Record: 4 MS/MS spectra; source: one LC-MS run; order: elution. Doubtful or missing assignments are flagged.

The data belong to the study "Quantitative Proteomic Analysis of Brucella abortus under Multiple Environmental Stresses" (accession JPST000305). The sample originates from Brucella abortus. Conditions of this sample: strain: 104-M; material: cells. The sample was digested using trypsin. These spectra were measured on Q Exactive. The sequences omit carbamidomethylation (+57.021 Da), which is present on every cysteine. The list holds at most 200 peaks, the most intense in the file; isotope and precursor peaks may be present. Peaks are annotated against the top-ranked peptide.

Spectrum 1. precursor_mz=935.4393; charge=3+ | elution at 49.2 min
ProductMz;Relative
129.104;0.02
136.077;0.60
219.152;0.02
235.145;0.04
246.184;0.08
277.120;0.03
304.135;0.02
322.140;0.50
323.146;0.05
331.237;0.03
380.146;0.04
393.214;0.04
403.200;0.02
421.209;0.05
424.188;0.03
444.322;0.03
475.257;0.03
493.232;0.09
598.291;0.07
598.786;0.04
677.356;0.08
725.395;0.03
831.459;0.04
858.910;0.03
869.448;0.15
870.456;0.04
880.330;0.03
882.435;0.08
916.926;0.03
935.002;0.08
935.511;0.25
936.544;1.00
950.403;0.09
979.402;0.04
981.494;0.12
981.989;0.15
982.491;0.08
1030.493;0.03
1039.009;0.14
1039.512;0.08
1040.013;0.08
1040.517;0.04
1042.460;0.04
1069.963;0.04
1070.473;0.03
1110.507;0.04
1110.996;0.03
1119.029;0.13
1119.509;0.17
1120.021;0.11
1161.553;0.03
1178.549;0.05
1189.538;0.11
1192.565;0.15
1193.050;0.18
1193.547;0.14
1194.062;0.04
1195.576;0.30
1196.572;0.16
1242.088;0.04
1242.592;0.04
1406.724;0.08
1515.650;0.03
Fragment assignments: y1-H2O = 129.104, Y immonium = 136.077, y2 = 246.184, b3-H2O = 304.135, b3 = 322.140, b3 M+1 = 323.146, a4 = 393.214, b4-H2O = 403.200, b4 = 421.209, y4 = 475.257, y11++ = 598.291, y6 = 725.395, y8 = 869.448, y8 M+1 = 870.456, y18++ = 981.494, y18++ M+1 = 981.989, y18++ M+2 = 982.491, y19-NH3++ = 1030.493, y19++ = 1039.009, y19++ M+1 = 1039.512, y19++ M+2 = 1040.013, y19++ M+3 = 1040.517, y20-NH3++ = 1110.507, y20++ = 1119.029, y11-NH3 = 1178.549, y21++ = 1192.565, y11 = 1195.576, y11 M+1 = 1196.572, y22++ = 1242.088, y22++ M+1 = 1242.592
Top candidate: TGYVFCN[Deamidated]GEDRVPIPNDGSHLNDVK (prob. 90%)
Modifications: deamidation on N7
Theoretical neutral mass: 2803.2872 Da
Protein: Nitrous-oxide reductase (nosZ, Q576Z2)
Precursor neutral mass: 2803.296 Da

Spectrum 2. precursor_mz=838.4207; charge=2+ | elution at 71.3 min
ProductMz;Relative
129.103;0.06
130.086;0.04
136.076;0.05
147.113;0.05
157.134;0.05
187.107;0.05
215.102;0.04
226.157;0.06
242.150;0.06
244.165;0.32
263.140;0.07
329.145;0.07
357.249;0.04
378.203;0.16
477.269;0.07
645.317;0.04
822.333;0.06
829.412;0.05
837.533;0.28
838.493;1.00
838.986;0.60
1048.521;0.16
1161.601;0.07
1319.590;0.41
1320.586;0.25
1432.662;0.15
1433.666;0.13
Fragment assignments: y1-H2O = 129.103, y1-NH3 = 130.086, y1 = 147.113, a2 = 187.107, b2 = 215.102, y2 = 244.165, b3 = 329.145, y3 = 357.249, b7 = 822.333, parent-H2O++ = 829.412, y10 = 1048.521, y11 = 1161.601, b12 = 1319.590, b12 M+1 = 1320.586, b13 = 1432.662, b13 M+1 = 1433.666
Top candidate: DVNWLGDTPIADLPK with a sodium ion in place of a proton (+21.982 Da); the site is not settled (prob. 90%)
Protein: tRNA-specific 2-thiouridylase MnmA (mnmA, Q57BT1)
Precursor neutral mass: 1674.827 Da

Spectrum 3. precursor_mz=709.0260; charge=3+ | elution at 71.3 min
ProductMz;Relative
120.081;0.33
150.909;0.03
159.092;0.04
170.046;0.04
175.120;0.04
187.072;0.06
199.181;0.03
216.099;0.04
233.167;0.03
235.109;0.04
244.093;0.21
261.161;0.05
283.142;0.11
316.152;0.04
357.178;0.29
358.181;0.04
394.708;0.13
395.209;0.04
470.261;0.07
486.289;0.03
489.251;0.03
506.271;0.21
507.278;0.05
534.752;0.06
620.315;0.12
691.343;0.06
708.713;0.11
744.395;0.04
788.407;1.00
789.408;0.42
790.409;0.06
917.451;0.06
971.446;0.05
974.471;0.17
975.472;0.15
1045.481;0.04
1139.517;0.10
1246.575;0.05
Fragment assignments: F immonium = 120.081, y1 = 175.120, int GE = 187.072, a2 = 216.099, int IF-CO = 233.167, int FS = 235.109, b2 = 244.093, int IF = 261.161, int PAN = 283.142, b3 = 357.178, b3 M+1 = 358.181, y7++ = 394.708, y7++ M+1 = 395.209, b4 = 470.261, y4-NH3 = 489.251, y4 = 506.271, y4 M+1 = 507.278, y5 = 620.315, y7 = 788.407, y7 M+1 = 789.408, y7 M+2 = 790.409, y8 = 917.451, y9 = 974.471, y9 M+1 = 975.472, y13 = 1246.575
Top candidate: NELIFLFSGGAGEPANPAYR at M+2 (prob. 99%)
Modifications: none
Theoretical neutral mass: 2122.0484 Da
Protein: Lipoprotein (BruAb1_1786, Q57B81)
Precursor neutral mass: 2124.056 Da (M+2 peak)

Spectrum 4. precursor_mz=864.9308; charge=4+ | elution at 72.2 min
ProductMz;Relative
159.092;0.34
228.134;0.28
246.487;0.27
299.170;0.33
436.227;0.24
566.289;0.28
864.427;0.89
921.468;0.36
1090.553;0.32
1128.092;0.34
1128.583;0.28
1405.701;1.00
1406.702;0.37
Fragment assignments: W immonium = 159.092, b2 = 228.134, b3 = 299.170, int ANLH = 436.227, y5 = 566.289, y10 = 1090.553, y13 = 1405.701, y13 M+1 = 1406.702
Top candidate: LNAAAEMMPVSWNTVANLHPFAPAEQVQGYAK at M+1 (prob. 60%)
Precursor neutral mass: 3455.694 Da (M+1 peak)